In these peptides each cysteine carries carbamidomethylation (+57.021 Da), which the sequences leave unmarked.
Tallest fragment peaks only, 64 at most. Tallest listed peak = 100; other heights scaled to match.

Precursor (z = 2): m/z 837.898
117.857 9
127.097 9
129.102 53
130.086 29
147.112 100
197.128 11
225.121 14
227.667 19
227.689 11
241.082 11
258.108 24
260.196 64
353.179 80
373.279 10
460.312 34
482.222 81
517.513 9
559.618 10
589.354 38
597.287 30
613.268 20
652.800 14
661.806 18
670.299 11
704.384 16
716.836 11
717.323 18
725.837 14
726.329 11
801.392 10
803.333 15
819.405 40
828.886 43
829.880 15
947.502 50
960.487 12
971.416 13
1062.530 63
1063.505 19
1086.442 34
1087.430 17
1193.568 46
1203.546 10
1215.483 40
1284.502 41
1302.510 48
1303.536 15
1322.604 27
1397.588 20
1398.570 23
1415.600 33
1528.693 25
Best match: (-18.01)-ELQEMDKDDESLIK
Match confidence: likely
Neutral mass: 1673.781 Da
Peaks accounted for:
129.102: y1-H2O
130.086: y1-NH3
147.112: y1
197.128: a2
225.121: b2
258.108: int. QE
260.196: y2
353.179: b3
373.279: y3
460.312: y4
482.222: b4
589.354: y5
597.287: y10++
613.268: b5
652.800: y11-H2O++
661.806: y11++
704.384: y6
716.836: y12-H2O++
717.323: y12-NH3++
725.837: y12++
801.392: y7-H2O
819.405: y7
828.886: precursor-H2O++
947.502: y8
971.416: b8
1062.530: y9
1086.442: b9
1193.568: y10
1215.483: b10
1284.502: b11-H2O
1302.510: b11
1322.604: y11
1397.588: b12-H2O
1398.570: b12-NH3
1415.600: b12
1528.693: b13

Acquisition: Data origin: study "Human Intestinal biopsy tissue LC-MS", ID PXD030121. The sample was prepared from Homo sapiens. Cleavage enzyme: trypsin. Instrument: Orbitrap Exploris 480 (fragmentation by HCD).